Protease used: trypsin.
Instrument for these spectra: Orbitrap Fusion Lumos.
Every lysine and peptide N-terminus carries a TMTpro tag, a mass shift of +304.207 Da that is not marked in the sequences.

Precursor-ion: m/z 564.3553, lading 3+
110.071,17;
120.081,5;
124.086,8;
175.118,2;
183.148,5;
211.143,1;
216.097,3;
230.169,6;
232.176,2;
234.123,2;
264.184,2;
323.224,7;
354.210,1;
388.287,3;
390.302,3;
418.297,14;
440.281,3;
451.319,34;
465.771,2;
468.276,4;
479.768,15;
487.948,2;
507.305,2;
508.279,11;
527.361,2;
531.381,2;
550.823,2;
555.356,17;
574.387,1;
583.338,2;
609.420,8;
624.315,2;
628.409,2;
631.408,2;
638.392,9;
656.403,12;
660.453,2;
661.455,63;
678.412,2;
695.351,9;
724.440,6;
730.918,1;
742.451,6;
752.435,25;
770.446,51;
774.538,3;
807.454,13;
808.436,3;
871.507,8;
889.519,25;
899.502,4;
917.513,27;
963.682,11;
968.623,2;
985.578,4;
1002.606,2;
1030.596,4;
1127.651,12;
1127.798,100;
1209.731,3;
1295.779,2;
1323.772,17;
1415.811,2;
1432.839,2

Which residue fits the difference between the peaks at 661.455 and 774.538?
Peak-to-peak difference 113.083; matches leucine or isoleucine (L/I), residue mass 113.084.

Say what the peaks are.
imm. H	110.07
imm. F	120.08
internal LP-CO	183.15
internal LP	211.14
internal TN	216.10
a1	390.30
b1	418.30
y1	451.32
a2	527.36
b2	555.36
a3	628.41
b3-H2O	638.39
b3	656.40
y3	661.46
a4	742.45
b4-H2O	752.44
b4	770.45
y4	774.54
a5	889.52
b5-H2O	899.50
b5	917.51
a6	1002.61
b6	1030.60
b7	1127.65

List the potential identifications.
  LHTNFLPLK, 0.99